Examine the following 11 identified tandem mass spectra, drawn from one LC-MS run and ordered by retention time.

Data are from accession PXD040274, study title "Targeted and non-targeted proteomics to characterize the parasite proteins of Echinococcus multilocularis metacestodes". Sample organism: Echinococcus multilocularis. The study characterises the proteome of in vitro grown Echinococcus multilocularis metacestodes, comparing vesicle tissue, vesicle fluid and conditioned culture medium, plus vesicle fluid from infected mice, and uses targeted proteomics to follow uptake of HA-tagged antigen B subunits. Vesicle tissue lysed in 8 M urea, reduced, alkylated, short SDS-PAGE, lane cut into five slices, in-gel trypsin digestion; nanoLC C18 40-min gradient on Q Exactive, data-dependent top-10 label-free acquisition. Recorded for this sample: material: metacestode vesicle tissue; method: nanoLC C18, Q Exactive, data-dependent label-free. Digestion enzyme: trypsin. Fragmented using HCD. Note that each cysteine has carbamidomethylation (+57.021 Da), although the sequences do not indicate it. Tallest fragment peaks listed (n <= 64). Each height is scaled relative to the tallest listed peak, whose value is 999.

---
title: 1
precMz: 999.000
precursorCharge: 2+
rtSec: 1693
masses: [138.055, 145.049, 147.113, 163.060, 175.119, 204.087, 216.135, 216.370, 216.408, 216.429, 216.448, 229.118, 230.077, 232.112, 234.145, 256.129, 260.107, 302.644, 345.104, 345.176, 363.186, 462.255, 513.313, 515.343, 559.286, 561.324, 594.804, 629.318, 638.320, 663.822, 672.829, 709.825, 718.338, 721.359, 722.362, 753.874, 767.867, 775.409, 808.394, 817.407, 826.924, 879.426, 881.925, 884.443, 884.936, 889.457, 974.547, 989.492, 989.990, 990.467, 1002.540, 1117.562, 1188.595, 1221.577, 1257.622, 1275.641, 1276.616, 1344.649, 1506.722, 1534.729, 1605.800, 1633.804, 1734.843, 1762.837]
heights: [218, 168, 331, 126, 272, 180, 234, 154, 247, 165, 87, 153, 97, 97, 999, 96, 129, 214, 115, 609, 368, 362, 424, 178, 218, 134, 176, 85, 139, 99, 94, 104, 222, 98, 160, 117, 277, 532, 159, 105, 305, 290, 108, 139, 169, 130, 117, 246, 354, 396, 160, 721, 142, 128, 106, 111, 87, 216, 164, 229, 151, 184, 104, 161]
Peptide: KRIDFDNLDASCVVESK with an M+1 precursor [99%]
Intensity explained: 71%
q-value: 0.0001
Residues the ladder does not order: K1-D4, F5-D6
Assigned peaks:
  147.113 y1
  234.145 y2
  363.186 y3
  462.255 y4
  561.324 y5
  721.359 y6
  808.394 y7
  879.426 y8
  1221.577 y11
  513.313 b4
  775.409 b6
  889.457 b7
  1002.540 b8
  1117.562 b9
  559.286 b9(2+)
  1188.595 b10
  594.804 b10(2+)
  1275.641 b11
  638.320 b11(2+)
  718.338 b12(2+)
  1534.729 b13
  767.867 b13(2+)
  1633.804 b14
  817.407 b14(2+)
  1762.837 b15
  881.925 b15(2+)
  216.135 y2-H2O
  345.176 y3-H2O
  1257.622 b11-H2O
  629.318 b11-H2O(2+)
  709.825 b12-NH3(2+)
  974.547 a8
  1605.800 a14
  1734.843 a15
  989.492 p-H2O(2+)
  989.990 p-NH3(2+)
  229.118 int(ID)
  230.077 int(DN)
  232.112 int(CV-CO)
  260.107 int(CV)
  722.362 y6 iso1

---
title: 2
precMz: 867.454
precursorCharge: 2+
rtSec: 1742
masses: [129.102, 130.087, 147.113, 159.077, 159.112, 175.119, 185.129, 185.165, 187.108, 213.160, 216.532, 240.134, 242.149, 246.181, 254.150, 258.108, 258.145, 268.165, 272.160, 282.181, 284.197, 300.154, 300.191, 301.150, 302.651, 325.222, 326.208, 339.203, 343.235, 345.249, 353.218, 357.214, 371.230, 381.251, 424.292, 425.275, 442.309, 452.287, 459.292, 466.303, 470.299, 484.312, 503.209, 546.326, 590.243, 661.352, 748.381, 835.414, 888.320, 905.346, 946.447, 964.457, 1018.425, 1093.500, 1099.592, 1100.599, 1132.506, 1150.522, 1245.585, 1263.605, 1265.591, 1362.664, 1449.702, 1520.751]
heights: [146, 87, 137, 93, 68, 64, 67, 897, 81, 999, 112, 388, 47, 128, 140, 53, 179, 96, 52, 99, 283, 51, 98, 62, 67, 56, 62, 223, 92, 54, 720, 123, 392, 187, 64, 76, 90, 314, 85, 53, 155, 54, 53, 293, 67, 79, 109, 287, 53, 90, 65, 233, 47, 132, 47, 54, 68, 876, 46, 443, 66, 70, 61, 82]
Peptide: VIASVLGEESSDSNVVK with an M+1 precursor [99%]
Intensity explained: 83%
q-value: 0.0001
Residues the ladder does not order: V1-I2
Assigned peaks:
  147.113 y1
  246.181 y2
  345.249 y3
  459.292 y4
  546.326 y5
  661.352 y6
  748.381 y7
  835.414 y8
  964.457 y9
  1093.500 y10
  1150.522 y11
  1263.605 y12
  1362.664 y13
  1449.702 y14
  1520.751 y15
  213.160 b2
  284.197 b3
  371.230 b4
  470.299 b5
  129.102 y1-H2O
  130.087 y1-NH3
  946.447 y9-H2O
  1132.506 y11-H2O
  1245.585 y12-H2O
  353.218 b4-H2O
  452.287 b5-H2O
  185.165 a2
  343.235 a4
  159.077 int(AS)
  159.112 int(SV-CO)
  185.129 int(IA)
  187.108 int(SV)
  240.134 int(ASV-H2O)
  254.150 int(IAS-H2O)
  258.145 int(ASV)
  272.160 int(IAS)
  282.181 int(SVL-H2O)
  300.154 int(LGE)
  300.191 int(SVL)
  301.150 int(SNV)
  357.214 int(SVLG)

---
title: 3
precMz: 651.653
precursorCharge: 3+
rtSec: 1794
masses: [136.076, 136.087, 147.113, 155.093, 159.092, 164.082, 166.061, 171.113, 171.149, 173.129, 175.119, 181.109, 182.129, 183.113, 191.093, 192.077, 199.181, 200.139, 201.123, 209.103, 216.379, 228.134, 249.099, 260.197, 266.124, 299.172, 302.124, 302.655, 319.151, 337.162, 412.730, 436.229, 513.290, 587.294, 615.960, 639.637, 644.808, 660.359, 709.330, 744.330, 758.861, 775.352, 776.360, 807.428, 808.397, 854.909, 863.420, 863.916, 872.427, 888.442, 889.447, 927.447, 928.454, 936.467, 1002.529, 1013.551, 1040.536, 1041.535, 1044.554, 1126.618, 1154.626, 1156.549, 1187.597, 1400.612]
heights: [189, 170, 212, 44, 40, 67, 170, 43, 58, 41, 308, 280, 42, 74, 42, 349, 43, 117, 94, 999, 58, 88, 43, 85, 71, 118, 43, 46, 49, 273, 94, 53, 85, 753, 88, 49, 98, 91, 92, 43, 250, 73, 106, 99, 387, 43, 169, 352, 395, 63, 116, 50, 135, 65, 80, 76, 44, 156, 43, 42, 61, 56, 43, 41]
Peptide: AHQVVEDGYEFFAQRR with an M+1 precursor [99%]
Intensity explained: 64%
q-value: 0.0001
Residues the ladder does not order: A1-H2, G8-E10, F11-R15
Assigned peaks:
  175.119 y1
  412.730 y6(2+)
  587.294 y9(2+)
  644.808 y10(2+)
  709.330 y11(2+)
  758.861 y12(2+)
  808.397 y13(2+)
  872.427 y14(2+)
  209.103 b2
  337.162 b3
  436.229 b4
  513.290 y4-NH3
  660.359 y5-NH3
  807.428 y6-NH3
  936.467 y7-NH3
  1156.549 y9-NH3
  1400.612 y11-NH3
  863.420 y14-H2O(2+)
  863.916 y14-NH3(2+)
  191.093 b2-H2O
  319.151 b3-H2O
  181.109 a2
  200.139 int(QV-CO)
  228.134 int(QV)
  266.124 int(HQ)
  136.076 imm(Y)

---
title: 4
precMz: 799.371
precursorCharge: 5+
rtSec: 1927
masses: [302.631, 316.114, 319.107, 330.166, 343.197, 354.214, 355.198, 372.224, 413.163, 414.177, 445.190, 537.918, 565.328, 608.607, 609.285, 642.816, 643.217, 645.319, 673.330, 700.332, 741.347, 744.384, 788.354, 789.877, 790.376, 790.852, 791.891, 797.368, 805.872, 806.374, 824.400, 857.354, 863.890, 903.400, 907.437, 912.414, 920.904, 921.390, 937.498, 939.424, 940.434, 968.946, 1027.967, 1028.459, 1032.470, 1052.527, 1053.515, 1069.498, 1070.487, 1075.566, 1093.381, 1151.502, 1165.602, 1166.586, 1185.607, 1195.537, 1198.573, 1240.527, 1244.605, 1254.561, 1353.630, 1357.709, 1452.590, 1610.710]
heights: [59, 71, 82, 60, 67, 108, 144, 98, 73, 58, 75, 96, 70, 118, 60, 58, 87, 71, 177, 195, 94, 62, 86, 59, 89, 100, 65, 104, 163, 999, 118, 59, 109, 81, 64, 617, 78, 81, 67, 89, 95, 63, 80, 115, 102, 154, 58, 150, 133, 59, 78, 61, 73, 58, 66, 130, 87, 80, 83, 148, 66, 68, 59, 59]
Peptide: TIDDPDAEKPKDWVDEAEIPDPDDRKPDDWDQPK with an M+2 precursor [90%]
Intensity explained: 49%
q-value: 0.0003
Residues the ladder does not order: T1-D3, P5-E8, K9-E18, P22-D23, R25-P27, W30-D31, Q32-K34
Assigned peaks:
  372.224 y3
  673.330 y5
  788.354 y6
  903.400 y7
  642.816 y10(2+)
  700.332 y11(2+)
  806.374 y13(2+)
  537.918 y13(3+)
  863.890 y14(2+)
  912.414 y15(2+)
  608.607 y15(3+)
  968.946 y16(2+)
  330.166 b3
  445.190 b4
  857.354 b8
  1027.967 b18(2+)
  354.214 y3-H2O
  355.198 y3-NH3
  797.368 b14-NH3(2+)
  316.114 int(DAE)
  413.163 int(PDAE)

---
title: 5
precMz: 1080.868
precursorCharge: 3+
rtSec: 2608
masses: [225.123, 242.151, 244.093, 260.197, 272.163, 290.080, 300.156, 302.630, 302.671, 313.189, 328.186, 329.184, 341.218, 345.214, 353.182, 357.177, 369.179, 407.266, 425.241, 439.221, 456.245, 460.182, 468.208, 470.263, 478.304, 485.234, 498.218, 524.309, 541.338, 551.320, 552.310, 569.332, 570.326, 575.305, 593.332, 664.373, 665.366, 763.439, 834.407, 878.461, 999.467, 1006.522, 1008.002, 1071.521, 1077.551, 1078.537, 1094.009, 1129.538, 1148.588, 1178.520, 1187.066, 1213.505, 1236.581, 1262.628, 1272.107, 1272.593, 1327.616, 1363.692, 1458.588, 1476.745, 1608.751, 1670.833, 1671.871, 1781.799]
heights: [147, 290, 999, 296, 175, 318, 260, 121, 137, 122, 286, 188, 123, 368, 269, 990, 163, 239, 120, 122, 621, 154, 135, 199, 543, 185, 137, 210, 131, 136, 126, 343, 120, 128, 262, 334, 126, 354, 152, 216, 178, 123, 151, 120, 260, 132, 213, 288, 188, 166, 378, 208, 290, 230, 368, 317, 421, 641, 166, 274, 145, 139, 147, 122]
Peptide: VLDQLQAVDAGDESQGHITNAAQDVADAFLK with an M+1 precursor [99%]
Intensity explained: 71%
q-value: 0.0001
Residues the ladder does not order: V1-D3, G11-D12, E13-Q15, G16-H17, L30-K31
Assigned peaks:
  260.197 y2
  407.266 y3
  478.304 y4
  593.332 y5
  664.373 y6
  763.439 y7
  878.461 y8
  1006.522 y9
  1077.551 y10
  1148.588 y11
  1262.628 y12
  1363.692 y13
  1476.745 y14
  1670.833 y16
  1008.002 y19(2+)
  1094.009 y21(2+)
  1129.538 y22(2+)
  1187.066 y23(2+)
  1236.581 y24(2+)
  1272.107 y25(2+)
  328.186 b3
  456.245 b4
  569.332 b5
  999.467 y19-NH3(2+)
  1178.520 y23-NH3(2+)
  1327.616 y26-NH3(2+)
  439.221 b4-NH3
  551.320 b5-H2O
  552.310 b5-NH3
  1608.751 b16-H2O
  541.338 a5
  242.151 int(QL)
  244.093 int(DQ)
  313.189 int(LQA)
  329.184 int(ITN)
  357.177 int(LDQ)
  470.263 int(LDQL)
  485.234 int(DQLQ)

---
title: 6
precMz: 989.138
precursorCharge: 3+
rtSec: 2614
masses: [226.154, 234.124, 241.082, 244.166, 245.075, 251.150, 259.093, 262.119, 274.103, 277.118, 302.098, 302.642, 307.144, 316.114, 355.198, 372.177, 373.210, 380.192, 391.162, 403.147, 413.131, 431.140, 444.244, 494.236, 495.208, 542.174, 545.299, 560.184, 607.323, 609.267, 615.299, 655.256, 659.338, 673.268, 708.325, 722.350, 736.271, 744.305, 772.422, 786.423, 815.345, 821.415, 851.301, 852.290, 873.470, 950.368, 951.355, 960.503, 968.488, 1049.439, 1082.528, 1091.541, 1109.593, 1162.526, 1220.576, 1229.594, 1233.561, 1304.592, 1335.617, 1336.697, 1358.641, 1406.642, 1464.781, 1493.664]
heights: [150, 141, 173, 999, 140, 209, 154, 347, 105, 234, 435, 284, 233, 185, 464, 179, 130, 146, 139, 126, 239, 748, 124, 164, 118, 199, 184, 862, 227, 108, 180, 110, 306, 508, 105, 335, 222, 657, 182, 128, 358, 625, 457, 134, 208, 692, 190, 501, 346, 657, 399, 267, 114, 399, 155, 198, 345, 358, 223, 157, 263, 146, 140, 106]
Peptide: IHENIDVFNFELSADEMSTLNTAEPK with an M+1 precursor [99%]
Intensity explained: 43%
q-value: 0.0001
Residues the ladder does not order: I1-H2, P25-K26
Assigned peaks:
  244.166 y2
  373.210 y3
  444.244 y4
  545.299 y5
  659.338 y6
  772.422 y7
  873.470 y8
  960.503 y9
  1091.541 y10
  1220.576 y11
  1335.617 y12
  1406.642 y13
  1493.664 y14
  251.150 b2
  380.192 b3
  494.236 b4
  607.323 b5
  722.350 b6
  821.415 b7
  968.488 b8
  1082.528 b9
  1229.594 b10
  615.299 b10(2+)
  1358.641 b11
  226.154 y2-H2O
  355.198 y3-H2O
  274.103 int(SAD)
  316.114 int(ADE)
  391.162 int(NFE)
  403.147 int(SADE)

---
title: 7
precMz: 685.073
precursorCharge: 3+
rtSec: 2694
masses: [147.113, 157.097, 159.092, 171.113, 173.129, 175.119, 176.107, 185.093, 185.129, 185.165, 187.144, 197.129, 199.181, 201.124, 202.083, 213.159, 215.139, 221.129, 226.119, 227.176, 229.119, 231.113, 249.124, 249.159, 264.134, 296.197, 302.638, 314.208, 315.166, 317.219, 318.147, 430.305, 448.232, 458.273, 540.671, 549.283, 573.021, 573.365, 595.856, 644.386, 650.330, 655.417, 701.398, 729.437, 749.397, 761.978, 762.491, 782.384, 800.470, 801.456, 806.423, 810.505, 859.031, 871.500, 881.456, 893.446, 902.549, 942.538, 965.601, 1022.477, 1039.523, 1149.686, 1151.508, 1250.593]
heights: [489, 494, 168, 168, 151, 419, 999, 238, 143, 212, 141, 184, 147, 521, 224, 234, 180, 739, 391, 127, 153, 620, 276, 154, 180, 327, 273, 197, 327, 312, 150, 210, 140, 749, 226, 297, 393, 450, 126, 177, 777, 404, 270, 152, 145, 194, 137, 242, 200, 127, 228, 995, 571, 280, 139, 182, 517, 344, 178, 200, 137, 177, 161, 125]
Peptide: FTSPPQFLRPLLPQIGLK with an M+1 precursor [90%]
Intensity explained: 31%
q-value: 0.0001
Residues the ladder does not order: F1-T2, Q6-L12, P13-Q14, G16-L17
Assigned peaks:
  147.113 y1
  317.219 y3
  430.305 y4
  655.417 y6
  761.978 y13(2+)
  810.505 y14(2+)
  859.031 y15(2+)
  573.021 y15(3+)
  902.549 y16(2+)
  249.124 b2
  231.113 b2-H2O
  318.147 b3-H2O
  221.129 a2

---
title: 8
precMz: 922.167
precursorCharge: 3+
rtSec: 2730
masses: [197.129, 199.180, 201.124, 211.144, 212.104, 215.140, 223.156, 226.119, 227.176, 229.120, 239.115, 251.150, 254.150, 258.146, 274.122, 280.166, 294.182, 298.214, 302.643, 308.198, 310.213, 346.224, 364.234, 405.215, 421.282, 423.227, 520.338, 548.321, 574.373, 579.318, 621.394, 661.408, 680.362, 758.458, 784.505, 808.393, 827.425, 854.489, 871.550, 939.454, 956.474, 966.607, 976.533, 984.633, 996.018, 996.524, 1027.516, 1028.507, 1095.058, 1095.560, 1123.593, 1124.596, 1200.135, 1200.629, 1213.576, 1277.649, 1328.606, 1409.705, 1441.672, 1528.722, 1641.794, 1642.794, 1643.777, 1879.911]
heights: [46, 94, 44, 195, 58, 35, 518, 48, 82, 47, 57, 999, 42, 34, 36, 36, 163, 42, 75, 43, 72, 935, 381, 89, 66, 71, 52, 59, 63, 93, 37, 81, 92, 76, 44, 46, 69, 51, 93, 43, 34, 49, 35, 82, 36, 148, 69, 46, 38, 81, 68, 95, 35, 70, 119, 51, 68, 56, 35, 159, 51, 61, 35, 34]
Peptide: HLIPLPLVTHISIDGEAEFTGVEFK with an M+2 precursor [99%]
Intensity explained: 81%
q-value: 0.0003
Residues the ladder does not order: H1-L2, P4-L5, P6-L7, G15-E16, G21-V22, F24-K25
Assigned peaks:
  294.182 y2
  423.227 y3
  579.318 y5
  680.362 y6
  827.425 y7
  956.474 y8
  1027.516 y9
  1213.576 y11
  1328.606 y12
  1441.672 y13
  1528.722 y14
  1641.794 y15
  1879.911 y17
  1095.058 y20(2+)
  1200.135 y22(2+)
  251.150 b2
  364.234 b3
  574.373 b5
  784.505 b7
  984.633 b9
  661.408 b12(2+)
  405.215 y3-H2O
  939.454 y8-NH3
  346.224 b3-H2O
  966.607 b9-H2O
  223.156 a2
  199.180 int(LI-CO)
  201.124 int(VT)
  211.144 int(IP)
  227.176 int(LI)
  229.120 int(ID)
  239.115 int(TH)
  258.146 int(TGV)
  308.198 int(PLP)
  310.213 int(PLV)
  421.282 int(IPLP)
  548.321 int(PLVTH)
  621.394 int(PLPLVT)
  1095.560 y20(2+) iso1
  1200.629 y22(2+) iso1
  1642.794 y15 iso1

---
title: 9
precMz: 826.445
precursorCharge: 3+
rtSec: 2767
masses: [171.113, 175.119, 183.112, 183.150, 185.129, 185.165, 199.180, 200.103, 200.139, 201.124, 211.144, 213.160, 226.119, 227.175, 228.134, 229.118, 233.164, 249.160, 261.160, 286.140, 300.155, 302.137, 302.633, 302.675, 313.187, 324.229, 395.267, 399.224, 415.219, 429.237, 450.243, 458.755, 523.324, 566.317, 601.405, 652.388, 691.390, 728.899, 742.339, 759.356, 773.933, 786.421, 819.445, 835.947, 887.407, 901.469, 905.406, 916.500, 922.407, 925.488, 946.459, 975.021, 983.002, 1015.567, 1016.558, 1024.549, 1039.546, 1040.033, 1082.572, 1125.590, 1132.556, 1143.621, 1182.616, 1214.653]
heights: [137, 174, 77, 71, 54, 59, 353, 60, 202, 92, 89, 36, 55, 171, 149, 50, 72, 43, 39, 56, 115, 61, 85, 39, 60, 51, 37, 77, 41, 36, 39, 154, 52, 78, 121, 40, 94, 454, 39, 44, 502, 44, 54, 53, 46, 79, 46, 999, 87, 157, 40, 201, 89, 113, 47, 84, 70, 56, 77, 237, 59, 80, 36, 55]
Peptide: LLSDVVSTDPSRLTEFDLSLLR with an M+1 precursor [90%]
Intensity explained: 30%
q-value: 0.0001
Residues the ladder does not order: S3-D4, S7-D9, P10-D17, L18-L21
Assigned peaks:
  175.119 y1
  601.405 y5
  773.933 y13(2+)
  925.488 y16(2+)
  975.021 y17(2+)
  1024.549 y18(2+)
  1125.590 y20(2+)
  227.175 b2
  429.237 b4
  199.180 a2
  302.137 int(SDV)
  415.219 int(LSDV)

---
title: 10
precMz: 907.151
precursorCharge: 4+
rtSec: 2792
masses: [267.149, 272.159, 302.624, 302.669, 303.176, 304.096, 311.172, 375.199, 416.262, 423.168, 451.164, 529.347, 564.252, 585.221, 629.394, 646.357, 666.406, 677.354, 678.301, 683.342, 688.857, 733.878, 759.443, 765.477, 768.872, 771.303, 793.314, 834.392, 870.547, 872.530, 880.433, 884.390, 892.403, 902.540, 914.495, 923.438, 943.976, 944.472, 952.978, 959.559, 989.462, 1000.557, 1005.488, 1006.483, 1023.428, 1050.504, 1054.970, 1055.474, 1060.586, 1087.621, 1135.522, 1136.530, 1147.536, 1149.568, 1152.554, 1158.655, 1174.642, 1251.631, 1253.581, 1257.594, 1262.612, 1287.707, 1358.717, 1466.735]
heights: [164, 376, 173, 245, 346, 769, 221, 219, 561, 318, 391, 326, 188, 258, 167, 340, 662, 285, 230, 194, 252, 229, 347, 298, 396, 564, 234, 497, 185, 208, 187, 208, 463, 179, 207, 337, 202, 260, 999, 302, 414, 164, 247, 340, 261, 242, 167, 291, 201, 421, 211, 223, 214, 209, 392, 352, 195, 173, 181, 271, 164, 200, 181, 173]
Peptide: DMGFIFFNEETGQMYFMCSDNTGHVHILAGR with an M+1 precursor [90%] / DMGFIFFN(deam)EETGQMYFMCSDNTGHVHILAGR [5%]
Intensity explained: 39%
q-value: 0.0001
Residues the ladder does not order: D1-G3, F6-T11, G12-Q13, Y15-F16, S19-D20, A29-R31
Assigned peaks, assuming the first:
  303.176 y3
  416.262 y4
  529.347 y5
  666.406 y6
  765.477 y7
  902.540 y8
  959.559 y9
  1060.586 y10
  1174.642 y11
  688.857 y13(2+)
  768.872 y14(2+)
  834.392 y15(2+)
  989.462 y17(2+)
  1054.970 y18(2+)
  1147.536 y20(2+)
  304.096 b3
  451.164 b4
  564.252 b5
  1358.717 y13-H2O
  1253.581 y22-H2O(2+)
  423.168 a4
  1055.474 y18(2+) iso1

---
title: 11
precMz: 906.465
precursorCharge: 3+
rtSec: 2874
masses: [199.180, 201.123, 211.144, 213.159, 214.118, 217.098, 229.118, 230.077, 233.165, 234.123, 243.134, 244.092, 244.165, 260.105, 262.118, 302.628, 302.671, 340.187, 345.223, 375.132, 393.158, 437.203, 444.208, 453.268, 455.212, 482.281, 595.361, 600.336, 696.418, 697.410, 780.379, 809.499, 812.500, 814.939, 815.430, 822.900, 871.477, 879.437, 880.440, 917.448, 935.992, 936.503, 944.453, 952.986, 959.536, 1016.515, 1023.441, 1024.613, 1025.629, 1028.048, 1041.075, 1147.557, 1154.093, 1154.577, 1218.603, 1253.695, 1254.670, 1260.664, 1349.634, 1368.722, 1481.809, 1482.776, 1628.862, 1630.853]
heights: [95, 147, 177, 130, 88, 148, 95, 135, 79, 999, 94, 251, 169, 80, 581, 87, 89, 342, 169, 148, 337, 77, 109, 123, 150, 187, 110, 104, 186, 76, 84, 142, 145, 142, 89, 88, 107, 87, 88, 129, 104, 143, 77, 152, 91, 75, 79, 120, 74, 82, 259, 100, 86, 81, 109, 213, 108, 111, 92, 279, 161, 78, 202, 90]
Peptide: NFMQDPLEIFIDNDSKLTLHGLR with an M+1 precursor [99%]
Intensity explained: 65%
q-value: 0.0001
Residues the ladder does not order: N1-F2, Q4-D5, P6-L7, N13-D14, S15-K16, G21-R23
Assigned peaks:
  345.223 y3
  482.281 y4
  595.361 y5
  696.418 y6
  809.499 y7
  1024.613 y9
  1253.695 y11
  1368.722 y12
  1481.809 y13
  1628.862 y14
  814.939 y14(2+)
  871.477 y15(2+)
  935.992 y16(2+)
  1041.075 y18(2+)
  262.118 b2
  393.158 b3
  1154.093 y20-NH3(2+)
  234.123 a2
  201.123 int(ID-CO)
  211.144 int(PL)
  229.118 int(ID)
  230.077 int(DN)
  243.134 int(LE)
  244.092 int(QD)
  260.105 int(MQ)
  340.187 int(PLE)
  375.132 int(MQD)
  453.268 int(PLEI)
  455.212 int(DPLE)
  600.336 int(PLEIF)